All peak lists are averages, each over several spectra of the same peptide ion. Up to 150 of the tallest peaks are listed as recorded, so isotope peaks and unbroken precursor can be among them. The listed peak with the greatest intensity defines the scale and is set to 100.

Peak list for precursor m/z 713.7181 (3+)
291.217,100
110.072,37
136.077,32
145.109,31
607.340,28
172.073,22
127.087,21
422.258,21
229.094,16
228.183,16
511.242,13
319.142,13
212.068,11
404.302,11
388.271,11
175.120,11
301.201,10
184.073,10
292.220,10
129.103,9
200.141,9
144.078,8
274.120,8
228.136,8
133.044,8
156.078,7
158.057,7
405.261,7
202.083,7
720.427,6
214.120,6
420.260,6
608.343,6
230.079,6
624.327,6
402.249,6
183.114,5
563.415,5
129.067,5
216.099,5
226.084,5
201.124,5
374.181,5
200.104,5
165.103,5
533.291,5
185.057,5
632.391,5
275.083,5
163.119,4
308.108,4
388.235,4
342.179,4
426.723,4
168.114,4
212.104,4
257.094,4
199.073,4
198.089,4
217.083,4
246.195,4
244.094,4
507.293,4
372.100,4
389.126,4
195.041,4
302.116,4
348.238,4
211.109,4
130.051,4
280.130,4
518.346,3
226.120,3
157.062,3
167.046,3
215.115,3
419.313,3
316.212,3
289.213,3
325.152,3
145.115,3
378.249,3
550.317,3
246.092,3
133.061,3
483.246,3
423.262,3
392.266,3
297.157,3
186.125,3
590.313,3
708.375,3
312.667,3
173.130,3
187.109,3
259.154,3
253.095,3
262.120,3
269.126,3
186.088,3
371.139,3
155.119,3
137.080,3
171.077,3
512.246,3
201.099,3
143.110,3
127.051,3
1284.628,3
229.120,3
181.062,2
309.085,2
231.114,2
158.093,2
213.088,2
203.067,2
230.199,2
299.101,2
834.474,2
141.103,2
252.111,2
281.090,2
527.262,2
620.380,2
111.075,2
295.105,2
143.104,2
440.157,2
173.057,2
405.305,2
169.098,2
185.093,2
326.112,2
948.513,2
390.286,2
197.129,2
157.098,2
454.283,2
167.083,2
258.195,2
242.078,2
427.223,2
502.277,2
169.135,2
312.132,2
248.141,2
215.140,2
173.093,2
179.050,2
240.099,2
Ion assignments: [(110.072, "immonium H"), (111.075, "immonium H iso1"), (145.109, "cleaved tag"), (259.154, "b1"), (291.217, "y1"), (292.220, "y1 iso1"), (312.667, "b4^2"), (342.179, "int(NIN)"), (374.181, "b2"), (404.302, "y2"), (405.305, "y2 iso1"), (426.723, "b6^2"), (427.223, "b6^2 iso1"), (483.246, "a3"), (511.242, "b3"), (512.246, "b3 iso1"), (518.346, "y3"), (527.262, "b8^2"), (624.327, "b4"), (632.391, "y4")]
Peptide call: (itraq4)-NDHIIDSNINNINNIK(itraq4)
Est. probability: 99%
Molecular formula: C85[13C]6H151N27[15N]2O30
Intensity explained: 28%
Bond coverage: 10 of 15
Residues the ladder does not order: I5-D6, S7-N8, I9-I12

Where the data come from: The sample originates from Plasmodium falciparum. Tandem mass spectra were obtained by HCD.